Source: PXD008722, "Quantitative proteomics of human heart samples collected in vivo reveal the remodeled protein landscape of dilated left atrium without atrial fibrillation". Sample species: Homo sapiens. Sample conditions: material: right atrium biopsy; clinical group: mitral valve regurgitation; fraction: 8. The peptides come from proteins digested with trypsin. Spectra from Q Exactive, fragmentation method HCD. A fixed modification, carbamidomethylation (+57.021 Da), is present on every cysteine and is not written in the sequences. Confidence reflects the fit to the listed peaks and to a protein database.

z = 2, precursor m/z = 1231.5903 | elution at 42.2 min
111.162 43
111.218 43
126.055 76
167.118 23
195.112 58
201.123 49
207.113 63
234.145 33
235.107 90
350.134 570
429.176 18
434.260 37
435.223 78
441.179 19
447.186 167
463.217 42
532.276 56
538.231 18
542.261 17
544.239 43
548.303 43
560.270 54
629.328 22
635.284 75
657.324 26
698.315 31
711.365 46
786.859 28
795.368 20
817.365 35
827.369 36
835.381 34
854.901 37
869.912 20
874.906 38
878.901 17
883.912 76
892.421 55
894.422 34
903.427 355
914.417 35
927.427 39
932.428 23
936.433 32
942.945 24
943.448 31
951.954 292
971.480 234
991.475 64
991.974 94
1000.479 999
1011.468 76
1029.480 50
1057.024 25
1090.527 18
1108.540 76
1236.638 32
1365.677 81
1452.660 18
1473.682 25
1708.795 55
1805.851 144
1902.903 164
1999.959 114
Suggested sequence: SFDIPPPPMDEKHPYYNSISK (confidence 99%)
Modifications: none | Molecular formula: C113H164N26O34S | Monoisotopic mass: 2461.1624 Da | Explained intensity: 81% | Bond coverage: 14 of 20 | Protein's organism: Homo sapiens
Matched peaks: 167.118 -> internal-PP-CO, 195.112 -> internal-PP, 201.123 -> internal-SI, 207.113 -> a2, 234.145 -> y2, 235.107 -> b2, 350.134 -> b3, 434.260 -> y4, 435.223 -> a4, 441.179 -> internal-YYN, 463.217 -> b4, 532.276 -> a5, 538.231 -> internal-PYYN, 542.261 -> b5-H2O, 548.303 -> y5, 560.270 -> b5, 629.328 -> a6, 635.284 -> internal-PPPPMD, 657.324 -> b6, 698.315 -> internal-PPMDEK, 711.365 -> y6, 854.901 -> y14++, 894.422 -> y15-H2O++, 903.427 -> y15++, 942.945 -> y16-H2O++, 943.448 -> y16-NH3++, 951.954 -> y16++, 971.480 -> y8, 991.475 -> y17-H2O++, 991.974 -> y17-NH3++, 1000.479 -> y17++, 1057.024 -> y18++, 1090.527 -> y9-H2O, 1108.540 -> y9, 1236.638 -> y10, 1365.677 -> y11, 1473.682 -> b13-H2O, 1708.795 -> y14, 1805.851 -> y15, 1902.903 -> y16, 1999.959 -> y17